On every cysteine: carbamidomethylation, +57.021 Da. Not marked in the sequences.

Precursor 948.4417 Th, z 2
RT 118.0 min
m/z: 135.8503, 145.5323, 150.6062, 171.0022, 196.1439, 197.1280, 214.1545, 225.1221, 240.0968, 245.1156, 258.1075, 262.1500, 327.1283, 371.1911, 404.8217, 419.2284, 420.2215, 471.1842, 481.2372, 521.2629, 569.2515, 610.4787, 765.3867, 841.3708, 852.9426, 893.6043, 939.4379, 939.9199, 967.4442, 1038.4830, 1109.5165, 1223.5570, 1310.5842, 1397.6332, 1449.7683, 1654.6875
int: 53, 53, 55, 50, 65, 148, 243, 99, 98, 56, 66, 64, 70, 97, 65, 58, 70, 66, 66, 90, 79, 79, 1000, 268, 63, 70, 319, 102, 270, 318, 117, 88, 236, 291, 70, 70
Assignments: y7 (765.3867), precursor-H2O^2 (939.4379), y10 (1038.4830), y14 (1397.6332), y9 (967.4442), b8-NH3 (841.3708), a2 (214.1545), y13 (1310.5842), y11 (1109.5165), precursor-NH3^2 (939.9199), b2-NH3 (225.1221), int EQ-H2O (240.0968), b3 (371.1911), y5 (521.2629), y12 (1223.5570), b5-NH3 (569.2515), y4 (420.2215), b4-H2O (481.2372), int EQ (258.1075), y2 (262.1500)
Interpretation: QIEQSSNAASDPFTGTSR [99%]
PTMs: none | Formula: C77H122N24O32 | Monoisotopic mass: 1894.8657 Da | Error: +1.7 ppm | Explained intensity: 79% | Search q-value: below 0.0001 | Precursor neutral mass: 1894.869 Da | Order taken from the database: Q1-E3, S10-D11, P12-F13, G15-T16, S17-R18

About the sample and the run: Organism of origin: Trichoplax sp. H2. Sample details: material: whole animals. Protein digestion was performed with trypsin. For these measurements the instrument was Q Exactive and fragmentation was done by HCD.